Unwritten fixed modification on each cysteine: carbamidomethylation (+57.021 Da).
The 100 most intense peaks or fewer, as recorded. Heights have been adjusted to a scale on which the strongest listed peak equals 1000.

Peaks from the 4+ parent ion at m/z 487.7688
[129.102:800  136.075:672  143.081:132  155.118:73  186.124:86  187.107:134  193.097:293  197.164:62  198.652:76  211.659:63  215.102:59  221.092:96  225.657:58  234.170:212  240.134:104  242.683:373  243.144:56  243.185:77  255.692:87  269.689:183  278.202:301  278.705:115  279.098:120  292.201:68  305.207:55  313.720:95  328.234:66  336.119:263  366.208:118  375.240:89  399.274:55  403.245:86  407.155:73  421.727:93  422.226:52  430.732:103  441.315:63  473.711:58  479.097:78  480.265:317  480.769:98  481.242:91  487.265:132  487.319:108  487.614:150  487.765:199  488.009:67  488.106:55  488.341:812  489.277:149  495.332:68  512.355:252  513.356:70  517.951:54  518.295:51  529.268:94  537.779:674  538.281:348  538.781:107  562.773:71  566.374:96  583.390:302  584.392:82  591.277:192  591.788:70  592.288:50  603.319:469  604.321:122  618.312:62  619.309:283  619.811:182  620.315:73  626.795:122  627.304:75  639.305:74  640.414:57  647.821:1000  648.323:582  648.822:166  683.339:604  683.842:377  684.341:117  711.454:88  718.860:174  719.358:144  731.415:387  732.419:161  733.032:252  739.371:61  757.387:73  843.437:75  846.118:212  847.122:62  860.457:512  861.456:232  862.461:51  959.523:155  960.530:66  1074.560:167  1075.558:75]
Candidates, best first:
#1 KKALAAAGYDVEKNNSRI	firm
Modifications: none | Chemical formula: C84H142N26O27 | Theoretical neutral mass: 1947.0538 Da | Error: -3.9 ppm | Explained intensity: 68% | Bonds covered: 13 of 17 | Observed mass: 1947.046 Da | Stretches of unproven order: S16-I18
Peak annotations:
129.10 → b2++
136.08 → imm. Y
143.08 → AA internal
187.11 → DV-CO internal
193.10 → GY-CO internal
215.10 → DV internal
221.09 → GY internal
243.14 → KN internal
279.10 → YD internal
292.20 → b6++
328.23 → b3
336.12 → GYD internal
366.21 → y6++
375.24 → y3
407.16 → AGYD internal
421.73 → y7-H2O++
422.23 → y7-H2O++ isotope
430.73 → y7++
441.32 → b4
480.27 → y8++
480.77 → y8++ isotope
495.33 → b5-NH3
512.36 → b5
513.36 → b5 isotope
529.27 → y9-NH3++
537.78 → y9++
538.28 → y9++ isotope
538.78 → y9++ 2nd isotope
583.39 → b6
584.39 → b6 isotope
603.32 → y5
604.32 → y5 isotope
619.31 → y10++
619.81 → y10++ isotope
620.32 → y10++ 2nd isotope
639.31 → y11-NH3++
647.82 → y11++
648.32 → y11++ isotope
648.82 → y11++ 2nd isotope
683.34 → y12++
683.84 → y12++ isotope
684.34 → y12++ 2nd isotope
711.45 → b8
718.86 → y13++
719.36 → y13++ isotope
731.42 → y6
732.42 → y6 isotope
843.44 → y7-NH3
860.46 → y7
861.46 → y7 isotope
862.46 → y7 2nd isotope
959.52 → y8
960.53 → y8 isotope
1074.56 → y9
1075.56 → y9 isotope

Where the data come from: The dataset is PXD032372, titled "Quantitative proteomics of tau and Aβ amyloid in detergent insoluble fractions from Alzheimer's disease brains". Sample organism: Homo sapiens. Sample conditions: material: frontal cortex; clinical group: Alzheimer's disease. enzyme=Lys-N. Mass spectrometer: Orbitrap Eclipse. Fragmentation method: HCD.